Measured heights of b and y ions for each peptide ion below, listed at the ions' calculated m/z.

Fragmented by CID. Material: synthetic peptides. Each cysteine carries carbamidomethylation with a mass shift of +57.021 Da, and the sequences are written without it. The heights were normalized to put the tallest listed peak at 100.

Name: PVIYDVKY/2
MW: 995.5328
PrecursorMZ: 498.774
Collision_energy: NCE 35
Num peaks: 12
182.0812 14 y1
197.1284 44 b2
310.1761 31 y2
408.2367 9 b7^2
409.2445 80 y3
473.2758 6 b4
524.2715 11 y4
588.3028 81 b5
687.3348 67 y5
800.4189 100 y6
815.4662 27 b7
899.4873 8 y7

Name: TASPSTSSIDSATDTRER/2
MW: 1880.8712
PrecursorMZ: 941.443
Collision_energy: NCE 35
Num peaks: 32
304.1616 1 y2
460.2627 4 y3
525.7441 5 y9^2
545.2566 7 b6
561.3104 100 y4
582.2862 5 y10^2
625.8022 5 y11^2
632.2886 4 b7
669.3182 4 y12^2
676.3373 6 y5
719.3206 26 b8
763.3581 6 y14^2
777.3849 6 y6
811.8845 24 y15^2
832.4047 11 b9
848.4221 6 y7
854.3870 1 b17^2
855.4005 24 y16^2
890.9190 6 y17^2
935.4541 8 y8
947.4316 5 b10
1034.4636 8 b11
1050.4811 5 y9
1105.5007 4 b12
1163.5651 13 y10
1250.5972 4 y11
1321.5754 29 b14
1337.6292 4 y12
1422.6230 2 b15
1578.7242 2 b16
1707.7667 9 b17
1709.7937 4 y16

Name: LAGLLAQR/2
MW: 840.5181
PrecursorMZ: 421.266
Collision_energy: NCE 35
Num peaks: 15
175.1190 4 y1
185.1284 28 b2
242.1499 13 b3
303.1775 9 y2
329.2057 5 y6^2
355.2340 34 b4
364.7243 3 y7^2
374.2146 54 y3
468.3181 29 b5
487.2987 77 y4
539.3552 6 b6
600.3828 6 y5
657.4042 100 y6
667.4138 4 b7
728.4413 10 y7

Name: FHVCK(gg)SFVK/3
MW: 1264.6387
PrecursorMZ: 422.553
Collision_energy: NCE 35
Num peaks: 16
147.1128 10 y1
246.1812 8 y2
285.1346 25 b2
361.7134 8 y5^2
384.2030 100 b3
393.2496 21 y3
437.2054 4 b6^2
441.7287 8 y6^2
480.2816 23 y4
491.2629 26 y7^2
510.7396 10 b7^2
544.2336 10 b4
560.2739 42 b8^2
722.4196 4 y5
786.3716 2 b5
873.4036 1 b6